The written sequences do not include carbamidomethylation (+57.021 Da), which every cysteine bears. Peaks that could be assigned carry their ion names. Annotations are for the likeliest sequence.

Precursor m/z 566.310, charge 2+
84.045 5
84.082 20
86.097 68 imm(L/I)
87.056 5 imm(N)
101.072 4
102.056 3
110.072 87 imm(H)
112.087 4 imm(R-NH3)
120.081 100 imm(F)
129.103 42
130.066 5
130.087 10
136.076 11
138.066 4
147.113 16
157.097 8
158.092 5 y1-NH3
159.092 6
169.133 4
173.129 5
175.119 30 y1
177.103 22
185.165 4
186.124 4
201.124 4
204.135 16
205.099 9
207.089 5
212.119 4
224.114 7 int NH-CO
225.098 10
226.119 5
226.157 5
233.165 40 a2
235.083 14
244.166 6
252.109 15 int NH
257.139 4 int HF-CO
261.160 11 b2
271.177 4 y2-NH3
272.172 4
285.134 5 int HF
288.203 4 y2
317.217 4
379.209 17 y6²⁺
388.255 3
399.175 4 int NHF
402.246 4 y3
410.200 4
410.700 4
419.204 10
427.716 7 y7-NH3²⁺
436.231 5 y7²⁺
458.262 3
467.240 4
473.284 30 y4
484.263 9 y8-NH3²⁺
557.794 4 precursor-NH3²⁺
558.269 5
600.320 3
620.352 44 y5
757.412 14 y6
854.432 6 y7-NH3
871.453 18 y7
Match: FLNHFANIR
Confidence in the match: very high
Lower-ranked matches: none found
PTMs: none
Monoisotopic mass: 1130.5985 Da
Explained intensity: 65%
Bonds covered: 7 of 8
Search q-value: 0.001
Protein: NADH dehydrogenase [ubiquinone] 1 alpha subcomplex subunit 9, mitochondrial (NDUFA9, A0ABI7ZGA4)
Residues: 219-227
Residues the ladder does not order: F1-L2

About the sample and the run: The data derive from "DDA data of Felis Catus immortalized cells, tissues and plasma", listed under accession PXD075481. The sample comes from Felis catus. Sample details: material: brain tissue; health: healthy. Peptides were produced with trypsin as the protease. Measured on Q Exactive HF (HCD).